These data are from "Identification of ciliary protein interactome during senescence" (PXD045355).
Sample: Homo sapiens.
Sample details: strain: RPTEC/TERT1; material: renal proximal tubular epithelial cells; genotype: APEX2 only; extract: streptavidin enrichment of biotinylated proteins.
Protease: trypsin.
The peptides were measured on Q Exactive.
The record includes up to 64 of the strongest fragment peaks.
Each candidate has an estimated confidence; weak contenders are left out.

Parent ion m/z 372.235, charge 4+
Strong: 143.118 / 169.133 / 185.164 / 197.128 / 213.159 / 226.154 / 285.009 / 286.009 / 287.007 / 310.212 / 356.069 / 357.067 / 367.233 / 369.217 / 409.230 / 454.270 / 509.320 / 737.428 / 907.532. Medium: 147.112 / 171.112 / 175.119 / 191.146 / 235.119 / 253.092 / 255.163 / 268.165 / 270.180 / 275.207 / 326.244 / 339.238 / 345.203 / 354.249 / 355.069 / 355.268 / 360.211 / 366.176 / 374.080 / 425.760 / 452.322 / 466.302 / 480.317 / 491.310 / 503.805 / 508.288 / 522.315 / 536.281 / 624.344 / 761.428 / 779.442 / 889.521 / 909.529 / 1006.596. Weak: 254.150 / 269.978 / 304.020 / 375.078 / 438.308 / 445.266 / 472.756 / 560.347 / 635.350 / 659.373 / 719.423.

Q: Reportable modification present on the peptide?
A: Nope.

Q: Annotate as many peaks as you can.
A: 147.112 (y1) | 275.207 (y2) | 509.320 (y4) | 255.163 (y4²⁺) | 624.344 (y5) | 737.428 (y6) | 369.217 (y6²⁺) | 425.760 (y7²⁺) | 907.532 (y8) | 454.270 (y8²⁺) | 1006.596 (y9) | 503.805 (y9²⁺) | 560.347 (y10²⁺) | 171.112 (b2) | 268.165 (b3) | 367.233 (b4) | 480.317 (b5) | 354.249 (y3-H2O) | 491.310 (y4-H2O) | 719.423 (y6-H2O) | 360.211 (y6-H2O²⁺) | 889.521 (y8-H2O) | 445.266 (y8-H2O²⁺) | 143.118 (a2) | 339.238 (a4) | 452.322 (a5) | 270.180 (internal-LVG) | 310.212 (internal-IPV) | 366.176 (internal-LDH) | 466.302 (internal-PVLVG)

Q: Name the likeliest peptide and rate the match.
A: GIPVLVGLLDHPKK (prob. 99%)